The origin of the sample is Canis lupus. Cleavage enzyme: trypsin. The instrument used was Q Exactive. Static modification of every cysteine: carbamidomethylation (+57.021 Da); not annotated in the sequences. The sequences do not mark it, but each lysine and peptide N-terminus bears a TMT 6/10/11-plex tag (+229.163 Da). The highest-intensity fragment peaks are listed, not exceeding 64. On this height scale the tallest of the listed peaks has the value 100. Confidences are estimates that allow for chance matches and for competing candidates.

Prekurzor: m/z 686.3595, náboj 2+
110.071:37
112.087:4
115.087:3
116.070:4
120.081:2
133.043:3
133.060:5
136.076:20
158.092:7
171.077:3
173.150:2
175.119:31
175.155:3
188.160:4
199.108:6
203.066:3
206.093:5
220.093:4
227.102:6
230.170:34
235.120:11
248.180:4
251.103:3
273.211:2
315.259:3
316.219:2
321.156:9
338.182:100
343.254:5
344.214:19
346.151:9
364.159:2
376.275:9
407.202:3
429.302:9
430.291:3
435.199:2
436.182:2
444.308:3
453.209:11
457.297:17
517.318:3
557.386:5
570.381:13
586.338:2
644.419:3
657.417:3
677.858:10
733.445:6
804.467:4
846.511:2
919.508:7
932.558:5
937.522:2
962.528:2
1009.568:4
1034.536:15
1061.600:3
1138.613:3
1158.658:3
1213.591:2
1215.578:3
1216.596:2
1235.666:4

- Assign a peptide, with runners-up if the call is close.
  NIIYADN(+0.98)YR (very strong)

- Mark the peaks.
  112.087 (Imm-R-NH3), 136.076 (Imm-Y), 158.092 (y1-NH3), 175.119 (y1), 230.170 (intact tag), 316.219 (a1), 321.156 (y2-NH3), 338.182 (y2), 344.214 (b1), 429.302 (a2), 435.199 (y3-H2O), 436.182 (y3-NH3), 453.209 (y3), 457.297 (b2), 570.381 (b3), 733.445 (b4), 919.508 (b6), 1034.536 (b7)